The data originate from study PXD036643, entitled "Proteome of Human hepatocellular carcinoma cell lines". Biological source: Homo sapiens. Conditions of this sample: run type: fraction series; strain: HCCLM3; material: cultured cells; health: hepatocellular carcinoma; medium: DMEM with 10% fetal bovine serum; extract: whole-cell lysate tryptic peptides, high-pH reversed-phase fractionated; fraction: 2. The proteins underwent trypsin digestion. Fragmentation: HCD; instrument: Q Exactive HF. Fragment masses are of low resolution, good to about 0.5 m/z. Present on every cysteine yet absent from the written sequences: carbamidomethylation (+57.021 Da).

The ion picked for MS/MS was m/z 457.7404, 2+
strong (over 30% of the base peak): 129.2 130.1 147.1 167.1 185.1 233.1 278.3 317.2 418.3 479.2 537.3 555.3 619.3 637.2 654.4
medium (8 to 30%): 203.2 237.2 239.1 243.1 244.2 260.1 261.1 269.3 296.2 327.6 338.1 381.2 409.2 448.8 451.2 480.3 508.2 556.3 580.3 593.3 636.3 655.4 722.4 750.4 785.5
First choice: EMVHTGLK
P(correct): 99%
Modified residues: none
Chemical formula: C39H67N11O12S
Theoretical neutral mass: 913.4691 Da
Precursor mass error: -3.2 ppm
Bonds covered: 7 of 7
From protein: Adenylyl cyclase-associated protein 1 (CAP1, Q01518)
Protein positions: 74-81
Cleavage: one end was not made by the enzyme
Fragment matches:
mz,ion
418.3,y4
233.1,a2
555.3,y5
147.1,y1
129.2,y1-18
654.4,y6
278.3,y5(2+)
479.2,b4-18
317.2,y3
261.1,b2
580.3,b5-18
269.3,y5-18(2+)
448.8,p-18(2+)
260.1,y2
556.3,y5 iso1
750.4,b7-18
785.5,y7
243.1,b2-18
480.3,b4-18 iso1
636.3,y6-18